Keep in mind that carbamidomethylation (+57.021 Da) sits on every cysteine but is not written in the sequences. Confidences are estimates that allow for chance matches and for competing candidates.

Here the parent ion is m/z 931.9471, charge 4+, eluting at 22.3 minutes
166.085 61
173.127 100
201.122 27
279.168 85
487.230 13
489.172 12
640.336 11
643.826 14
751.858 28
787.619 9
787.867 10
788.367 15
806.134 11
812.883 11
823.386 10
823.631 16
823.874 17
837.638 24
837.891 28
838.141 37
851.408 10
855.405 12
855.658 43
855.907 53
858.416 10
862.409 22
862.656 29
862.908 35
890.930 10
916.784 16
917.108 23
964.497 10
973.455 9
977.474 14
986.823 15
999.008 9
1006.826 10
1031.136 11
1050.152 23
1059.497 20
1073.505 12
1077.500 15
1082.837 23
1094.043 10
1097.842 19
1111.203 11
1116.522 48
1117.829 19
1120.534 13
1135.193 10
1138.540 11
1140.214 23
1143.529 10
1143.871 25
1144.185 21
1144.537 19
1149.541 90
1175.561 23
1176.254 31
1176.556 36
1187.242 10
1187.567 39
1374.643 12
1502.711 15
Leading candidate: TVPARDGTSCKLTDLRGVCVSGKCEPIGCDGVLF (90%)
Modifications: only the fixed ones | Precursor mass error: -6.7 ppm | Share of listed intensity explained: 45% | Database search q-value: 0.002 | Protein: ADAMTS-like protein 2 (Adamtsl2, Q7TSK7) | Species: Mus musculus | Residues the ladder does not order: T1-V2, P3-D6, G7-K11, T13-D14, L15-V18, C19-V20, S21-E25, P26-I27, G28-G31
Fragment assignments: 166.085 = y1+, 173.127 = a2+, 201.122 = b2+, 279.168 = y2+, 640.336 = b6+, 643.826 = b12++, 751.858 = b14++, 851.408 = y23+++, 862.409 = y8-H2O+, 916.784 = b25+++, 964.497 = b18++, 977.474 = y9+, 986.823 = b27+++, 1094.043 = b20++, 1116.522 = b31+++, 1149.541 = b32+++, 1175.561 = y32+++, 1187.242 = b33+++, 1187.567 = b33+++ M+1, 1374.643 = b25++, 1502.711 = b14+

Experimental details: The material is from Mus musculus. Recorded for this sample: strain: HEK293T (expression host); material: purified recombinant ADAMTSL2-Myc-6xHis protein. Protease used: chymotrypsin. MS instrument: Q Exactive | fragmentation: HCD.